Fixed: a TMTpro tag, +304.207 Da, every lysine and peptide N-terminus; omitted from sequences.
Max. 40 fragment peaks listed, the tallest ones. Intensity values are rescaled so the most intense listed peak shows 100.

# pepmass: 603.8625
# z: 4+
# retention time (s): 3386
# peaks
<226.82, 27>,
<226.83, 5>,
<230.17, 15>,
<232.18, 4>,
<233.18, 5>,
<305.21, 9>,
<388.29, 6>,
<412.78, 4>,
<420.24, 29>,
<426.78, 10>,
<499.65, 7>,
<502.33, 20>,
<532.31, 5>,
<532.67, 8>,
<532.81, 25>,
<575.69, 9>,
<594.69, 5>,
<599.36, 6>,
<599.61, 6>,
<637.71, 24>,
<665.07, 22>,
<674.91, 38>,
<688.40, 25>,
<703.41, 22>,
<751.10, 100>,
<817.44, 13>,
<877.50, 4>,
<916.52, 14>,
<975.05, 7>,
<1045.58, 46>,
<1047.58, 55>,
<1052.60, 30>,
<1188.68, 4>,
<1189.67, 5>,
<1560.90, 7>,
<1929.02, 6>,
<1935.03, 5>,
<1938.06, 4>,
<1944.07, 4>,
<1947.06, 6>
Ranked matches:
* DKPDKVEGELTIR - very high
Mods: only the fixed ones; Formula: C88[13C]21H185N21[15N]6O32; Precursor error: +0.1 ppm; Intensity explained: 41%; Backbone bonds with an ion: 8 of 12; Protein: Putative exported protein (Bd3088, Q6MIR2); Taxon: Bdellovibrio bacteriovorus; Neutral mass: 2411.421 Da; Order taken from the database: P3-D4, L10-R13
Peak annotations:
  502.33 y(4)
  688.40 y(6)
  817.44 y(7)
  674.91 y(9)^2+
  1560.90 y(11)
  665.07 y(12)^3+
  420.24 b(1)
  426.78 b(2)^2+
  532.81 b(4)^2+
  499.65 b(5)^3+
  532.67 b(6)^3+
  575.69 b(7)^3+
  594.69 b(8)^3+
  637.71 b(9)^3+
  599.36 precursor-H2O^4+
  599.61 precursor-NH3^4+
  305.21 cleaved tag

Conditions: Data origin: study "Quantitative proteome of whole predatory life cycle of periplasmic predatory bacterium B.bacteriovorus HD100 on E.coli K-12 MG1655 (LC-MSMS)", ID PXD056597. Sample from Bdellovibrio bacteriovorus HD100. Sample details: strain: HD100 and K-12 MG1655; material: cell pellet; genotype: wild type; medium: Ca/HEPES buffer. Cleavage enzyme: trypsin. What were the spectra measured on? Orbitrap Fusion Lumos.